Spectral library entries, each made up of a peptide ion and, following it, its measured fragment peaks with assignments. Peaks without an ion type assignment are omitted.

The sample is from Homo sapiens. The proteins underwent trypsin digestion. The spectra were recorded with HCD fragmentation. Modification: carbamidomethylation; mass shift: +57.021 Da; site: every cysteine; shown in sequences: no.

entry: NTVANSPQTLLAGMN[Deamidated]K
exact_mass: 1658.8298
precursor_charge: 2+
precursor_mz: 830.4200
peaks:
129.102	6118 "y1-18";
130.086	1343 "y1-17";
147.113	3982 "y1";
198.087	2863 "b2-18";
216.097	5693 "b2";
287.171	960 "a3";
297.154	3427 "b3-18";
315.164	4355 "b3";
386.203	769 "b4";
450.200	2499 "y4";
500.243	696 "b5";
521.237	3029 "y5";
634.320	1503 "y6";
1073.562	9999 "y10";
1160.594	3940 "y11";
1274.636	3147 "y12"
Posterior probability: 0.99